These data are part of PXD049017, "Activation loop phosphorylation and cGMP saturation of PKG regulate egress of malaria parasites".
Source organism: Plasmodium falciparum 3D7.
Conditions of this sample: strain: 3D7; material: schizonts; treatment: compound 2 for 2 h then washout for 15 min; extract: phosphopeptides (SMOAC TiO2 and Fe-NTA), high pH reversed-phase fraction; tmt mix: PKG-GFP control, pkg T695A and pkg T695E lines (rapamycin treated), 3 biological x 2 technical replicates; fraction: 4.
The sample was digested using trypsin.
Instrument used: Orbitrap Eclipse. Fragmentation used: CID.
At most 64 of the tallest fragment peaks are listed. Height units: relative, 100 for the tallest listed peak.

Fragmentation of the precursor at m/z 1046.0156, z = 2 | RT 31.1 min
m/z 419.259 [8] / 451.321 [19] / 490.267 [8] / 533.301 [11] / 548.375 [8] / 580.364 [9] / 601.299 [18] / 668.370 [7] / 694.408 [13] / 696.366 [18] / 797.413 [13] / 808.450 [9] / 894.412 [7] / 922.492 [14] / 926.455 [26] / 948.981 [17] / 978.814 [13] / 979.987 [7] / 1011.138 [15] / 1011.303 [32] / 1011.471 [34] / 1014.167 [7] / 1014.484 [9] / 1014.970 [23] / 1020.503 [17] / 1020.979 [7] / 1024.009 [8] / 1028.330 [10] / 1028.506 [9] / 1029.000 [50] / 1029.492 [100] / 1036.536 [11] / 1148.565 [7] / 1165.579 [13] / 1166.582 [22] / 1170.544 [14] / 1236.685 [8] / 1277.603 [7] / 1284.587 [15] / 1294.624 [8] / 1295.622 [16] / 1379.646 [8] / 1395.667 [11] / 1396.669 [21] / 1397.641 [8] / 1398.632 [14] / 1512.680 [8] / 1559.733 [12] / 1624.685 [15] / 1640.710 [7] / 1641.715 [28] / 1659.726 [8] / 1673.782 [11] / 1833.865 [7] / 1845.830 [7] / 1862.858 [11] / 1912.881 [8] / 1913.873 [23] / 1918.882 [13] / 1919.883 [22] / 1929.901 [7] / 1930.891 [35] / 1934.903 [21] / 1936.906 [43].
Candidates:
* [TMTpro]-NNYTEENNNNEK[TMTpro]: near certain
PTMs: a TMTpro tag on the N-terminus and a TMTpro tag on K12 | Theoretical neutral mass: 2090.0162 Da | Precursor error: +0.2 ppm | Explained intensity: 20% | Backbone bonds with an ion: 11 of 11 | Protein match: Uncharacterized protein (PF3D7_0815500, Q8IAZ2) | Protein positions: 361-372 | Residues whose order the peaks leave open: none
Matched peaks:
m/z 419.259 [8] = b1 / 451.321 [19] = y1 / 490.267 [8] = ? / 533.301 [11] = b2 / 548.375 [8] = ? / 580.364 [9] = y2 / 601.299 [18] = ? / 668.370 [7] = a3 / 694.408 [13] = y3 / 696.366 [18] = b3 / 797.413 [13] = b4 / 808.450 [9] = y4 / 894.412 [7] = ? / 922.492 [14] = y5 / 926.455 [26] = b5 / 948.981 [17] = ? / 978.814 [13] = ? / 979.987 [7] = ? / 1011.138 [15] = ? / 1011.303 [32] = ? / 1011.471 [34] = ? / 1014.167 [7] = ? / 1014.484 [9] = ? / 1014.970 [23] = ? / 1020.503 [17] = ? / 1020.979 [7] = ? / 1024.009 [8] = ? / 1028.330 [10] = ? / 1028.506 [9] = ? / 1029.000 [50] = ? / 1029.492 [100] = ? / 1036.536 [11] = y6 / 1148.565 [7] = ? / 1165.579 [13] = y7 / 1166.582 [22] = ? / 1170.544 [14] = ? / 1236.685 [8] = ? / 1277.603 [7] = y8-NH3 / 1284.587 [15] = ? / 1294.624 [8] = y8 / 1295.622 [16] = ? / 1379.646 [8] = ? / 1395.667 [11] = y9 / 1396.669 [21] = ? / 1397.641 [8] = ? / 1398.632 [14] = ? / 1512.680 [8] = ? / 1559.733 [12] = ? / 1624.685 [15] = ? / 1640.710 [7] = b11 / 1641.715 [28] = ? / 1659.726 [8] = ? / 1673.782 [11] = ? / 1833.865 [7] = ? / 1845.830 [7] = ? / 1862.858 [11] = ? / 1912.881 [8] = ? / 1913.873 [23] = ? / 1918.882 [13] = ? / 1919.883 [22] = ? / 1929.901 [7] = ? / 1930.891 [35] = ? / 1934.903 [21] = ? / 1936.906 [43] = ?.